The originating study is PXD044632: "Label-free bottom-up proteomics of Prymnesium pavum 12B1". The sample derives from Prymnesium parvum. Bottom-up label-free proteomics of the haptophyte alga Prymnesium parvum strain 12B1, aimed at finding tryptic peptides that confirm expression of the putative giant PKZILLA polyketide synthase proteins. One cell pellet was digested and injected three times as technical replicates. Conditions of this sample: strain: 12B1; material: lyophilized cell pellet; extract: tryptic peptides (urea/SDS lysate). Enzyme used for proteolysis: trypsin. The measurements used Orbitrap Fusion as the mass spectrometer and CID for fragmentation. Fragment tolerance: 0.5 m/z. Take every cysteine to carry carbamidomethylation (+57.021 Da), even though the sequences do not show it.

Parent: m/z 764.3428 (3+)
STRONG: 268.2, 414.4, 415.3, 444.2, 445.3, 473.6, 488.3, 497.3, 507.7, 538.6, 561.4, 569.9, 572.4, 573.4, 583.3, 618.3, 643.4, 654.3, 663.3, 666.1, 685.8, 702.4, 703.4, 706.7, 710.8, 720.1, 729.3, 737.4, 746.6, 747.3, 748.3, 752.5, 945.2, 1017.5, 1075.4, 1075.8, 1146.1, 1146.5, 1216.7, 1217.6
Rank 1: REATEDNEAEASSEEAKPAEK - 0.90
Modifications: none | Formula: C91H147N27O42 | Share of listed intensity explained: 33% | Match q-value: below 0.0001 | Protein match: Membrane insertase YidC/Oxa/ALB C-terminal domain-containing protein (AB1Y20_006672, A0AB34IZI5) | Location: 363-383 | Taxon: Prymnesium parvum | Stretches of unproven order: R1-D6, N7-E8, A9-E10, S12-E15, P18-K21
Peak assignments: 572.4 is y5+ | 444.2 is y4+ | 702.4 is b6+ | 643.4 is y6+ | 1075.4 is y10+ | 945.2 is b8+ | 473.6 is b8++ | 1146.5 is y11+ | 538.6 is y10++ | 445.3 is y4+ 13C | 268.2 is b2-H2O+ | 703.4 is b6+ 13C